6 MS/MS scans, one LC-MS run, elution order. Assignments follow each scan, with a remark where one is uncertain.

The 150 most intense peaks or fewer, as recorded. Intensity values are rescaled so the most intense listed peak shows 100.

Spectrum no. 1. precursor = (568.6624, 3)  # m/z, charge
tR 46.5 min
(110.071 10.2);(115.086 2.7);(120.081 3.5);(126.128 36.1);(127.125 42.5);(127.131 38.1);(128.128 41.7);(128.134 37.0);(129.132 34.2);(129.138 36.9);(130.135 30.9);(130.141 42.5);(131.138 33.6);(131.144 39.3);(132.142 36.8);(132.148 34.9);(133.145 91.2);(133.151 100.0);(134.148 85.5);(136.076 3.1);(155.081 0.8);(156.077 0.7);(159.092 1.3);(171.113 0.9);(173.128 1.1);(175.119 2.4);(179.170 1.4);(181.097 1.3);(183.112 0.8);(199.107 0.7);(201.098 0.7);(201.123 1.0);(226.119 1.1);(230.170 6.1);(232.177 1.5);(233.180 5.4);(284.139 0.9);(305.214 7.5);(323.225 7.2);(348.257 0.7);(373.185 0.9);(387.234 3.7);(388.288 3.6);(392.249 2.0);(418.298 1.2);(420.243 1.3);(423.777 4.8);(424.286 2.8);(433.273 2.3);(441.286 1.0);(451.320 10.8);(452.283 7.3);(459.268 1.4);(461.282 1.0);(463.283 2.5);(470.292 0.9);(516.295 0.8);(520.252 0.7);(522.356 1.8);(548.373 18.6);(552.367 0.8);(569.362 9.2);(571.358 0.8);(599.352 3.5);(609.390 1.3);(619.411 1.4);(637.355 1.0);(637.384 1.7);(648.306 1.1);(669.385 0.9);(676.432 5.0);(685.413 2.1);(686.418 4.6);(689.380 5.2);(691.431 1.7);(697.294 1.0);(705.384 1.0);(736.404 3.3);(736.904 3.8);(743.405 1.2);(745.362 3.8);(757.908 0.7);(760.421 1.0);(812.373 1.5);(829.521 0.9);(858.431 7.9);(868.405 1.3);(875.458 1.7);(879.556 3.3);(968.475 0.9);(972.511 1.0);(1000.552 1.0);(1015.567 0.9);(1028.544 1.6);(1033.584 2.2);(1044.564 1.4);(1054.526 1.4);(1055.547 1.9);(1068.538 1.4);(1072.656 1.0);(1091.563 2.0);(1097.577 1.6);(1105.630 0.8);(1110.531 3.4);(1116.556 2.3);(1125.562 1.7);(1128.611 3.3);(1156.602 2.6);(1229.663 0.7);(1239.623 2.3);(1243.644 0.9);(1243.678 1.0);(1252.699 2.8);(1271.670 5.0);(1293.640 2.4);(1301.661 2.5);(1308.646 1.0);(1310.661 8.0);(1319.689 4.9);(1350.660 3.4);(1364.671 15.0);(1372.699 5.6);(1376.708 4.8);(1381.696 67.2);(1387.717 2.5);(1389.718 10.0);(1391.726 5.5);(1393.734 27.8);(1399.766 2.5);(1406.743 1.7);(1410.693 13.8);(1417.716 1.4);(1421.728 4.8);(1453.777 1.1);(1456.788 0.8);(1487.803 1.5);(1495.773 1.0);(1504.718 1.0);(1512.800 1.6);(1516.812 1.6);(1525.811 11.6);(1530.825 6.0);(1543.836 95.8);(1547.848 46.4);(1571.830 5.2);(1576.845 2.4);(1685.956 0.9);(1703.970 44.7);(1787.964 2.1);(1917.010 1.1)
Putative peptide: [TMTpro]-FFSGDR[Methyl]GAPK[TMTpro]
ID confidence: 0.40
What each peak is: y(1) = 451.320; y(2) = 548.373; y(3) = 619.411; y(4) = 676.432; y(5)^2 = 423.777; y(8) = 1105.630; y(9) = 1252.699; b(1) = 452.283; b(2) = 599.352; b(4) = 743.405; b(5) = 858.431; b(6) = 1028.544; b(8) = 1156.602; y(5)-17 = 829.521; b(7)-17 = 1068.538; a(1) = 424.286; a(2) = 571.358; a(6) = 1000.552; a(8) = 1128.611; p = 1703.970; imm F = 120.081; whole tag = 305.214; tag reporter = 126.128; tag reporter = 127.125; tag reporter = 127.131; tag reporter = 128.128; tag reporter = 128.134; tag reporter = 129.132; tag reporter = 129.138; tag reporter = 130.135; tag reporter = 130.141; tag reporter = 131.138; tag reporter = 131.144; tag reporter = 132.142; tag reporter = 132.148; tag reporter = 133.145; tag reporter = 133.151; tag reporter = 134.148

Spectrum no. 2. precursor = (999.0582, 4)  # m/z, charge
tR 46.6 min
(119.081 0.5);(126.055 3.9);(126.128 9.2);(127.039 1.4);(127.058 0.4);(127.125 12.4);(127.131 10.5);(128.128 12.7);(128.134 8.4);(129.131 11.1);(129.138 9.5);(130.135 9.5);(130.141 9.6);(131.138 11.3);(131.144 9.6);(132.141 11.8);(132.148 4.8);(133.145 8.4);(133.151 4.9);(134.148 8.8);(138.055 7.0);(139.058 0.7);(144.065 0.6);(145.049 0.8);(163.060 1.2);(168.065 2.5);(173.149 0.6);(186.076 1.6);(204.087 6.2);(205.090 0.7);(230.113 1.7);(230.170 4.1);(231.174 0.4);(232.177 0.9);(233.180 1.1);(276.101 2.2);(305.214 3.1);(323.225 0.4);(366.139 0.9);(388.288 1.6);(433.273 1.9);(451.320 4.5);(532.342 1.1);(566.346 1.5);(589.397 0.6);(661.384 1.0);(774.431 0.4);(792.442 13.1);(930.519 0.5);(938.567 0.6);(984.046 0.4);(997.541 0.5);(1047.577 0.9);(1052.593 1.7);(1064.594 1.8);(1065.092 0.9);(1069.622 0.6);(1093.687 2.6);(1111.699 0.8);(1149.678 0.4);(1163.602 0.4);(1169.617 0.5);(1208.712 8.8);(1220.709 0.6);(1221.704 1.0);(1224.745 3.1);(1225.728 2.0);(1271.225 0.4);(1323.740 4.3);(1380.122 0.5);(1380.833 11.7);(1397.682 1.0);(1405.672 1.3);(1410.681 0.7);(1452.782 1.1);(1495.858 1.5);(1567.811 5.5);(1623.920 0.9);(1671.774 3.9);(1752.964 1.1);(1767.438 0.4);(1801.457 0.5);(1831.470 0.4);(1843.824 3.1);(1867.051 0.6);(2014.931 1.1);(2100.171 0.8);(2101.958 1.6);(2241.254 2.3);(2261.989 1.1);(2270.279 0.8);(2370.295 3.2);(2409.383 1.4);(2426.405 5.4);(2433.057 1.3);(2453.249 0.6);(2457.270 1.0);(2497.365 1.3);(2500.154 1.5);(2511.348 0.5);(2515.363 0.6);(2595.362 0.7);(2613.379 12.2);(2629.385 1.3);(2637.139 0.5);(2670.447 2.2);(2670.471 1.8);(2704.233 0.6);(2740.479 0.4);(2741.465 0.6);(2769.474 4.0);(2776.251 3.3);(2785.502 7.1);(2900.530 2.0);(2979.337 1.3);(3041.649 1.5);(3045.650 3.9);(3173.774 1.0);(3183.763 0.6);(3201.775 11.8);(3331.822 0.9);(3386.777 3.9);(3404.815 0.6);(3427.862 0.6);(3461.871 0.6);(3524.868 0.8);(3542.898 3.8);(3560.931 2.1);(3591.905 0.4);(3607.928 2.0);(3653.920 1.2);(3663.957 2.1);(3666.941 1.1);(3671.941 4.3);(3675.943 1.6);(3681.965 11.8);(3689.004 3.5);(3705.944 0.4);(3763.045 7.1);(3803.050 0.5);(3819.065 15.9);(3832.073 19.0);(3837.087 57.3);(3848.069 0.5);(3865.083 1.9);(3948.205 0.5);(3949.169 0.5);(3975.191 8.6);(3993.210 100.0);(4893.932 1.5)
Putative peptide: [TMTpro]-QVEK[TMTpro]N[Deamidated]DEDQK[TMTpro]IEQDGVK[TMTpro]PEDK[TMTpro]
ID confidence: 0.99
What each peak is: y(1) = 451.320; y(2) = 566.346; y(4) = 792.442; y(5) = 1224.745; y(7) = 1380.833; y(8) = 1495.858; y(9) = 1623.920; y(10) = 1752.964; y(12)^2 = 1149.678; y(13) = 2426.405; y(14)^2 = 1271.225; y(15) = 2670.471; y(16) = 2785.502; y(17) = 2900.530; y(19) = 3461.871; y(20) = 3560.931; b(1) = 433.273; b(2) = 532.342; b(3) = 661.384; b(4) = 1093.687; b(5) = 1208.712; b(6) = 1323.740; b(7) = 1452.782; b(8) = 1567.811; b(10)^2 = 1064.594; b(11) = 2241.254; b(12) = 2370.295; b(14) = 2613.379; b(16) = 2769.474; b(17) = 3201.775; b(19) = 3427.862; b(20) = 3542.898; y(4)-18 = 774.431; y(13)-17 = 2409.383; b(14)-18 = 2595.362; b(17)-18 = 3183.763; b(20)-18 = 3524.868; a(16) = 2741.465; a(17) = 3173.774; p = 3993.210; int GVK[TMTpro] = 589.397; whole tag = 305.214; tag reporter = 126.128; tag reporter = 127.125; tag reporter = 127.131; tag reporter = 128.128; tag reporter = 128.134; tag reporter = 129.131; tag reporter = 129.138; tag reporter = 130.135; tag reporter = 130.141; tag reporter = 131.138; tag reporter = 131.144; tag reporter = 132.141; tag reporter = 132.148; tag reporter = 133.145; tag reporter = 133.151; tag reporter = 134.148; b(10)^2 isotope = 1065.092

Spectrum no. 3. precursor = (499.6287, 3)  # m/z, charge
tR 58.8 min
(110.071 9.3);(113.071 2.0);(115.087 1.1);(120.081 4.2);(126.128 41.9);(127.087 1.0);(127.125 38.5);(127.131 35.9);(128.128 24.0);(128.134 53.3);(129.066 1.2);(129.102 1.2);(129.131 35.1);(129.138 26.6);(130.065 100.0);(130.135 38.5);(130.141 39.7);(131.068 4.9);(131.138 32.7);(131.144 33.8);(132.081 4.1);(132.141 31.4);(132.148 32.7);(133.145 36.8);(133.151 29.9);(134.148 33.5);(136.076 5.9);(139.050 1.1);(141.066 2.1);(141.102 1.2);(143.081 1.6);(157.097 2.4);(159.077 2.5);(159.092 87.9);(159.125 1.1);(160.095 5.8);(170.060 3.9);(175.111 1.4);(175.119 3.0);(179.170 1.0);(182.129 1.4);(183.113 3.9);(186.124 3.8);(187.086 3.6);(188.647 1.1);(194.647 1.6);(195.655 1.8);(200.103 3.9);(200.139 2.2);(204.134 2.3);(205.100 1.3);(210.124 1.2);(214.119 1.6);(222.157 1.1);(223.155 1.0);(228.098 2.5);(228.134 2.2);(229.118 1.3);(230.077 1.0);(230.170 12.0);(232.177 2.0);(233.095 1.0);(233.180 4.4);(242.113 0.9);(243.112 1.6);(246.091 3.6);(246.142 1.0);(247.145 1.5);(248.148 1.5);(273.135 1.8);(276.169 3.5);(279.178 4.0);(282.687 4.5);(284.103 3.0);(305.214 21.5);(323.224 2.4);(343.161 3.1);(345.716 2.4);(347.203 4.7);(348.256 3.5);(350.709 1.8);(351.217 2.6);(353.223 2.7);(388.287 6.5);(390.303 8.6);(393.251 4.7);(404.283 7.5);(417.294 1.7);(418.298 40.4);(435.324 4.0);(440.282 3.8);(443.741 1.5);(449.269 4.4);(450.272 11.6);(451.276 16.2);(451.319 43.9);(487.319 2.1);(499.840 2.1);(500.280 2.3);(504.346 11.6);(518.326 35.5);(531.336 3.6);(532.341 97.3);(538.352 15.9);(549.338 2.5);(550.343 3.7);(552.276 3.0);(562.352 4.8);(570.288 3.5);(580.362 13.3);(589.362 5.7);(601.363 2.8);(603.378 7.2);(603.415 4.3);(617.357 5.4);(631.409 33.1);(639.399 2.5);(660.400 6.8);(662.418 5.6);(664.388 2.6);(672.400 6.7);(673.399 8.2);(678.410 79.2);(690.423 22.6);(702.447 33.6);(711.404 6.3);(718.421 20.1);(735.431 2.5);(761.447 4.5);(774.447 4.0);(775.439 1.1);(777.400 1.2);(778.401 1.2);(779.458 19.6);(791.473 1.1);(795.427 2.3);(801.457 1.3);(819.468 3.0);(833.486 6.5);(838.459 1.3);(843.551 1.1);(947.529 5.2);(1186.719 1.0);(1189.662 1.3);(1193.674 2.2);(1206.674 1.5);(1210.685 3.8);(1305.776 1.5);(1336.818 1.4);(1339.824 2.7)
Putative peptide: [TMTpro]-LNWTGT[Dehydrated]SK[TMTpro]
ID confidence: 0.85
What each peak is: y(1) = 451.319; y(2) = 538.352; y(4) = 678.410; y(5) = 779.458; b(1) = 418.298; b(2) = 532.341; b(3) = 718.421; b(4) = 819.468; y(3)-18 = 603.378; y(4)-18 = 660.400; y(5)-18 = 761.447; y(6)-18 = 947.529; b(4)-18 = 801.457; a(1) = 390.303; a(2) = 504.346; a(3) = 690.423; a(4) = 791.473; int GT[Dehydrated]-28 = 113.071; int GT[Dehydrated] = 141.066; int TG = 159.077; int GT[Dehydrated]S = 228.098; int TGT[Dehydrated] = 242.113; imm W = 159.092; whole tag = 305.214; tag reporter = 126.128; tag reporter = 127.125; tag reporter = 127.131; tag reporter = 128.128; tag reporter = 128.134; tag reporter = 129.131; tag reporter = 129.138; tag reporter = 130.135; tag reporter = 130.141; tag reporter = 131.138; tag reporter = 131.144; tag reporter = 132.141; tag reporter = 132.148; tag reporter = 133.145; tag reporter = 133.151; tag reporter = 134.148; imm W isotope = 160.095

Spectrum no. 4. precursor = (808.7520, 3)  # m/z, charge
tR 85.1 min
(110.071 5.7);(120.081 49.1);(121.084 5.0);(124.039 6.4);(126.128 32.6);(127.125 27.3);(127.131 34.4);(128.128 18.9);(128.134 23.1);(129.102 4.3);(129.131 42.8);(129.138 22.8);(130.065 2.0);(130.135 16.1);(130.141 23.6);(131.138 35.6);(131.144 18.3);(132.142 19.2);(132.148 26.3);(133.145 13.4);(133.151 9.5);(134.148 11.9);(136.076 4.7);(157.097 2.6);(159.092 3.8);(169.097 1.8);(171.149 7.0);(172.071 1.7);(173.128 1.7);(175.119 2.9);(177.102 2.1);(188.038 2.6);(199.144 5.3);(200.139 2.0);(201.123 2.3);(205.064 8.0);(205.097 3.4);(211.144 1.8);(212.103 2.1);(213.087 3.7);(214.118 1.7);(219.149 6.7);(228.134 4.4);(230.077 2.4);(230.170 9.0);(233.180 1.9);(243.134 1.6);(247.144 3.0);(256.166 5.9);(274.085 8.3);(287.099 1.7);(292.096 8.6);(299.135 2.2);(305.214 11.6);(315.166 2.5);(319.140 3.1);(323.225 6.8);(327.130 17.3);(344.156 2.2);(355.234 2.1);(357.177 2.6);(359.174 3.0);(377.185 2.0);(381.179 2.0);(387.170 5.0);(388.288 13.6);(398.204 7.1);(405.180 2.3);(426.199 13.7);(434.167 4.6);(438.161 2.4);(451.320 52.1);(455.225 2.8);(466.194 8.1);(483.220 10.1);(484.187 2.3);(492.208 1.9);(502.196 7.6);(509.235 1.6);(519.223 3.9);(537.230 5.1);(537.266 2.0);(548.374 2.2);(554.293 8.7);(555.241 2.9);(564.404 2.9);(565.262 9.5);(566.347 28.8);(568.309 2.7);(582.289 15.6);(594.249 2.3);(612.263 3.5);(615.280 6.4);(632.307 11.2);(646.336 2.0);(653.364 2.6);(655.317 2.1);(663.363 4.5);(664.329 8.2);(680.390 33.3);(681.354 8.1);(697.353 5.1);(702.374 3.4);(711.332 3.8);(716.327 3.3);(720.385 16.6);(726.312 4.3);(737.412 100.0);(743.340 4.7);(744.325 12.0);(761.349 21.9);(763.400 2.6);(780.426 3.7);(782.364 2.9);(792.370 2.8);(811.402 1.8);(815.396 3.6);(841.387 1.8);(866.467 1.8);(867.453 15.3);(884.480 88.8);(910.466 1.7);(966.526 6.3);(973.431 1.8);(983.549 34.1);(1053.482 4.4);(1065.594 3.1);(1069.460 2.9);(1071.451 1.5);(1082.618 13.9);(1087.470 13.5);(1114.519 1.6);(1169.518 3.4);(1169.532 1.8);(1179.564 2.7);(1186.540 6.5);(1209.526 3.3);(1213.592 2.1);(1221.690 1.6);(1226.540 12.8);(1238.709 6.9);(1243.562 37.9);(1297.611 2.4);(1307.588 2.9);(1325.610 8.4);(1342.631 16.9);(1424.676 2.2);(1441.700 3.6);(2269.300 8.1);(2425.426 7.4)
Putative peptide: GM[Oxidation]SLNLEPDNVGVVVFGNDK[TMTpro]
ID confidence: 0.99
What each peak is: y(1) = 451.320; y(2) = 566.347; y(3) = 680.390; y(4) = 737.412; y(5) = 884.480; y(6) = 983.549; y(7) = 1082.618; y(9) = 1238.709; b(2) = 205.064; b(3) = 292.096; b(4) = 405.180; b(5) = 519.223; b(6) = 632.307; b(7) = 761.349; b(9) = 973.431; b(10) = 1087.470; b(11) = 1186.540; b(12) = 1243.562; b(13) = 1342.631; b(14) = 1441.700; y(3)-17 = 663.363; y(4)-17 = 720.385; y(5)-18 = 866.467; y(5)-17 = 867.453; y(6)-17 = 966.526; y(7)-17 = 1065.594; y(9)-17 = 1221.690; b(3)-18 = 274.085; b(4)-18 = 387.170; b(5)-64 = 455.225; b(5)-17 = 502.196; b(6)-64 = 568.309; b(6)-17 = 615.280; b(7)-64 = 697.353; b(7)-18 = 743.340; b(7)-17 = 744.325; b(10)-18 = 1069.460; b(11)-17 = 1169.518; b(12)-64 = 1179.564; b(12)-17 = 1226.540; b(13)-17 = 1325.610; b(14)-17 = 1424.676; a(4) = 377.185; int VG-28 = 129.102; int VG = 157.097; int VV-28 = 171.149; int GN = 172.071; int SL-28 = 173.128; int FG-28 = 177.102; int VV = 199.144; int LN-28 = 200.139; int SL = 201.123; int FG = 205.097; int PD = 213.087; int NV = 214.118; int VF-28 = 219.149; int LN = 228.134; int DN = 230.077; int LE = 243.134; int VF = 247.144; int VGV = 256.166; int GND = 287.099; int SLN = 315.166; int FGN = 319.140; int PDN = 327.130; int VGVV = 355.234; int NLE = 357.177; int PDNV = 426.199; int FGND = 434.167; int PDNVG = 483.220; int PDNVGV = 582.289; imm F = 120.081; whole tag = 305.214; tag reporter = 126.128; tag reporter = 127.125; tag reporter = 127.131; tag reporter = 128.128; tag reporter = 128.134; tag reporter = 129.131; tag reporter = 129.138; tag reporter = 130.135; tag reporter = 130.141; tag reporter = 131.138; tag reporter = 131.144; tag reporter = 132.142; tag reporter = 132.148; tag reporter = 133.145; tag reporter = 133.151; tag reporter = 134.148; imm F isotope = 121.084

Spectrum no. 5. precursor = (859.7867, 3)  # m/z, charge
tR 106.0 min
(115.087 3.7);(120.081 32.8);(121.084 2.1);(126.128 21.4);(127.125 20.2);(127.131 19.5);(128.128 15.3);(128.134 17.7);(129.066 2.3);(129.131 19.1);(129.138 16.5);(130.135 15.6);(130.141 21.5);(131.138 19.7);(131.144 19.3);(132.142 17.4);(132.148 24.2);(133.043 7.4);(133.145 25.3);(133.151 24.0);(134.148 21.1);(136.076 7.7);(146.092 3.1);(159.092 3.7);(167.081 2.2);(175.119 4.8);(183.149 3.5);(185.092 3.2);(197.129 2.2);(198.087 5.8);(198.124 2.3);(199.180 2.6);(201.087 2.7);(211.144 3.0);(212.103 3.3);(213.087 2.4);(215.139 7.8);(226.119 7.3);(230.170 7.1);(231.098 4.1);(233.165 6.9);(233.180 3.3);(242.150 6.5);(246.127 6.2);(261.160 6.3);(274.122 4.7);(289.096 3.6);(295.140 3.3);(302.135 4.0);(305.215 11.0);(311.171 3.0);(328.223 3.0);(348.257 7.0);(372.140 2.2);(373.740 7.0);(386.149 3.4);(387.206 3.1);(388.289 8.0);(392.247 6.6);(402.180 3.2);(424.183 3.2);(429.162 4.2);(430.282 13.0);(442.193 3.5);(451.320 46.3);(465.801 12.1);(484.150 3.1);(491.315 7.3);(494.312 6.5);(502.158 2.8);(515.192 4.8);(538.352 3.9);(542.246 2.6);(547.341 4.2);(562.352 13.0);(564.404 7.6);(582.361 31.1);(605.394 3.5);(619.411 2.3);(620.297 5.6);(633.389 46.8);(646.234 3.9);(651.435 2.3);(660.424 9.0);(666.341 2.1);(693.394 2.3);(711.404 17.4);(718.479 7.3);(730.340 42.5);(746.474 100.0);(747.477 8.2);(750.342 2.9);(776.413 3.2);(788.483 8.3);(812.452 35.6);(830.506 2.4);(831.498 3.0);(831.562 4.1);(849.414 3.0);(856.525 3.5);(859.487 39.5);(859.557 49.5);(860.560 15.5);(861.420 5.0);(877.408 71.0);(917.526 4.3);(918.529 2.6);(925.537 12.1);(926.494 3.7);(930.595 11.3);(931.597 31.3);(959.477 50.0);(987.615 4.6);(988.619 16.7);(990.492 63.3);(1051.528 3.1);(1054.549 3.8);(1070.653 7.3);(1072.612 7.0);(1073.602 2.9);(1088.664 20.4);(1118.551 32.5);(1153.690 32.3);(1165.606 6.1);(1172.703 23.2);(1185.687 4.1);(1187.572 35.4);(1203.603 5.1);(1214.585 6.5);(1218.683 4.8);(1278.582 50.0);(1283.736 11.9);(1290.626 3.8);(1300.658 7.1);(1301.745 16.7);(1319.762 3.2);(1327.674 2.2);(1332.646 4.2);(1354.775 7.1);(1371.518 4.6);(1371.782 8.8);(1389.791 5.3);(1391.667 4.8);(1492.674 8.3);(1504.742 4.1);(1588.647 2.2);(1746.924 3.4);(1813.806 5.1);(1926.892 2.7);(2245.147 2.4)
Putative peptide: [TMTpro]-DYM[Oxidation]FLQC[Carbamidomethyl]ILFITEMK[TMTpro] via the M+1 peak
ID confidence: 0.99
What each peak is: y(1) = 451.320; y(2) = 582.361; y(3) = 711.404; y(4) = 812.452; y(5) = 925.537; y(6) = 1072.612; y(7) = 1185.687; b(3) = 730.340; b(4) = 877.408; b(5) = 990.492; b(6) = 1118.551; b(7) = 1278.582; b(8) = 1391.667; b(9) = 1504.742; y(3)-18 = 693.394; b(3)-64 = 666.341; b(5)-64 = 926.494; b(6)-64 = 1054.549; b(7)-64 = 1214.585; b(8)-64 = 1327.674; a(1) = 392.247; a(4) = 849.414; int C[Carbamidomethyl]IL = 387.206; int LQC[Carbamidomethyl] = 402.180; imm F = 120.081; imm C(cam) = 133.043; imm Y = 136.076; whole tag = 305.215; tag reporter = 126.128; tag reporter = 127.125; tag reporter = 127.131; tag reporter = 128.128; tag reporter = 128.134; tag reporter = 129.131; tag reporter = 129.138; tag reporter = 130.135; tag reporter = 130.141; tag reporter = 131.138; tag reporter = 131.144; tag reporter = 132.142; tag reporter = 132.148; tag reporter = 133.145; tag reporter = 133.151; tag reporter = 134.148; imm F isotope = 121.084

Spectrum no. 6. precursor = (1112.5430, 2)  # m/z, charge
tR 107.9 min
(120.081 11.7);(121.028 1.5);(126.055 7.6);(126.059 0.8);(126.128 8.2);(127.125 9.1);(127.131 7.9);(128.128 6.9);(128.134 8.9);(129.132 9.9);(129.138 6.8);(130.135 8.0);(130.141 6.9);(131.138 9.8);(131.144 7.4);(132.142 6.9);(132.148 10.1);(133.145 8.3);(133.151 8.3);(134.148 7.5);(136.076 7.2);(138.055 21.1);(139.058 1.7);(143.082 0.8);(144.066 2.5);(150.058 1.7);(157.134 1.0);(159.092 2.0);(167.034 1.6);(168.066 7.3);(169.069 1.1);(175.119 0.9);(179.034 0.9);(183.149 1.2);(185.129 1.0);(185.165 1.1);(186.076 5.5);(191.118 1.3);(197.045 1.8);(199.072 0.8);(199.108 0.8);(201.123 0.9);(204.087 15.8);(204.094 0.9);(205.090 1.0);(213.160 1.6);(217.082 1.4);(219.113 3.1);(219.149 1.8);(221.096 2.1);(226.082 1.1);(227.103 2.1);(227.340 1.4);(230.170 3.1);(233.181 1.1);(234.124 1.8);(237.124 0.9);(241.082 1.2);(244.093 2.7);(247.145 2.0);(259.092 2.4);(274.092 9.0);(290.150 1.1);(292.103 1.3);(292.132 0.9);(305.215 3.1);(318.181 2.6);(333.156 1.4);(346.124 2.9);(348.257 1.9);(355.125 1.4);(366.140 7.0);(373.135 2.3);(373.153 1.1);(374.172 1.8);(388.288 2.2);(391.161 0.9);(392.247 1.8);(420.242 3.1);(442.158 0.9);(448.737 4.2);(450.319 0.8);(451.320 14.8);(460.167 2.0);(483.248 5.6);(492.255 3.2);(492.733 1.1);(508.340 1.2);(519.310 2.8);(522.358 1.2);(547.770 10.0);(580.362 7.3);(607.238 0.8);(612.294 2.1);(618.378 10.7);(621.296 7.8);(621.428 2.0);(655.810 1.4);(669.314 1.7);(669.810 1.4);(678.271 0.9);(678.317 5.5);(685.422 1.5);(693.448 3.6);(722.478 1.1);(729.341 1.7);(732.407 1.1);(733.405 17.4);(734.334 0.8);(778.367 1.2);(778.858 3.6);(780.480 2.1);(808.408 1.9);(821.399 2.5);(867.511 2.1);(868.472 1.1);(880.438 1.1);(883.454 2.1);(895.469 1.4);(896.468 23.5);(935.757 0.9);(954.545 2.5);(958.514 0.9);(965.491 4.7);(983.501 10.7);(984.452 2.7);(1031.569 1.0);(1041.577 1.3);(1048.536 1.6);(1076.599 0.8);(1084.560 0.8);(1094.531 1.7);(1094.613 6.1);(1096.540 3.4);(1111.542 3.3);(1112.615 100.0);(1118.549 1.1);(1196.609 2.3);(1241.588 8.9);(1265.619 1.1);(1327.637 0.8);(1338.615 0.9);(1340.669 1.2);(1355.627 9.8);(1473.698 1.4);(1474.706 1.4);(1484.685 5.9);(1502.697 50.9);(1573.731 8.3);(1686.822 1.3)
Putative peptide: [TMTpro]-DVVDYSEENFAIVFAAM
ID confidence: 0.99
What each peak is: y(1) = 150.058; y(2) = 221.096; y(3) = 292.132; b(1) = 420.242; b(2) = 519.310; b(3) = 618.378; b(4) = 733.405; b(5) = 896.468; b(6) = 983.501; b(8) = 1241.588; b(9) = 1355.627; b(10) = 1502.697; b(11) = 1573.731; b(12) = 1686.822; b(6)-18 = 965.491; b(7)-18 = 1094.531; b(10)-18 = 1484.685; a(1) = 392.247; a(5) = 868.472; a(9) = 1327.637; a(10) = 1474.706; int AA = 143.082; int AI-28 = 157.134; int AI = 185.129; int IV-28 = 185.165; int FA-28 = 191.118; int SE-18 = 199.072; int IV = 213.160; int SE = 217.082; int FA = 219.113; int VF-28 = 219.149; int EN-18 = 226.082; int EE-18 = 241.082; int EN = 244.093; int VF = 247.145; int EE = 259.092; int FAA = 290.150; int VFA = 318.181; int NFA = 333.156; int SEE = 346.124; int EEN-18 = 355.125; int EEN = 373.135; int ENF-18 = 373.153; int ENF = 391.161; int SEEN = 460.167; imm F = 120.081; imm Y = 136.076; whole tag = 305.215; tag reporter = 126.128; tag reporter = 127.125; tag reporter = 127.131; tag reporter = 128.128; tag reporter = 128.134; tag reporter = 129.132; tag reporter = 129.138; tag reporter = 130.135; tag reporter = 130.141; tag reporter = 131.138; tag reporter = 131.144; tag reporter = 132.142; tag reporter = 132.148; tag reporter = 133.145; tag reporter = 133.151; tag reporter = 134.148

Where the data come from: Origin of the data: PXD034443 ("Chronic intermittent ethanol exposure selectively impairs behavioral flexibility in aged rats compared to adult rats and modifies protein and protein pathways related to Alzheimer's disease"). Taxonomy: Rattus norvegicus. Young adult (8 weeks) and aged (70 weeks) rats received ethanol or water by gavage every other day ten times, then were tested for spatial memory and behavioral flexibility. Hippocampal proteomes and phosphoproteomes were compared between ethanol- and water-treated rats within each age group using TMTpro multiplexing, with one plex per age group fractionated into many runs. Experimental condition: material: hippocampus; time: young adult (8 weeks old at start); tmt mix: ethanol gavage and water gavage rats; fraction: 18. Protein digestion was performed with trypsin. The measurements were made on Q Exactive HF.